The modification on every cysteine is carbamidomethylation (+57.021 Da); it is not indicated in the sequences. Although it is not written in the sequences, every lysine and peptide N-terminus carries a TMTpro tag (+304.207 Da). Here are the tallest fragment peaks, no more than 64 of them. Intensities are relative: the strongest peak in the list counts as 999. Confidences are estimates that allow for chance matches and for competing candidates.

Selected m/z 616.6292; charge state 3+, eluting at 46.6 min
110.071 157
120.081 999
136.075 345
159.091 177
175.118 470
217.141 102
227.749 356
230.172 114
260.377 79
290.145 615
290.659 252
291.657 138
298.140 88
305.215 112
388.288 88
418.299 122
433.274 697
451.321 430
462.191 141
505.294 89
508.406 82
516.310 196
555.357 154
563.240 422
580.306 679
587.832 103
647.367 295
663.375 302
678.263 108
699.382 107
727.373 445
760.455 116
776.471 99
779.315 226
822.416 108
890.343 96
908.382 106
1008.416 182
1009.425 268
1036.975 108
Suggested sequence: QM[Oxidation]FLTQTDTGDDR
Confidence: 99%
Not ruled out: none found
Modified residues: oxidation on M2
Formula: C70[13C]7H123N19[15N]2O29S
Bond coverage: 10 of 12
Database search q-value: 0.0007
Taxon: Homo sapiens
Neutral mass: 1846.866 Da
Order not fixed by the main ion series: T5-Q6, G10-D11
What each peak is: 120.081 (imm F); 175.118 (y1); 290.145 (y2); 305.215 (cleaved tag); 433.274 (b1); 462.191 (y4); 516.310 (b2-CH4SO); 563.240 (y5); 580.306 (b2); 663.375 (b3-CH4SO); 678.263 (y6); 699.382 (a3); 727.373 (b3); 779.315 (y7); 890.343 (y8-NH3); 1008.416 (y9)

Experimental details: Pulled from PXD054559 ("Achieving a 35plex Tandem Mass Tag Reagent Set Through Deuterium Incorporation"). The sample was obtained from Homo sapiens. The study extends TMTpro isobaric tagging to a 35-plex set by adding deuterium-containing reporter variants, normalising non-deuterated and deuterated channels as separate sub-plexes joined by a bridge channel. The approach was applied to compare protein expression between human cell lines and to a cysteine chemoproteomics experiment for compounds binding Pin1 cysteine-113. Recorded for this sample: material: cells. The proteins had been digested by trypsin. The method of fragmentation was HCD.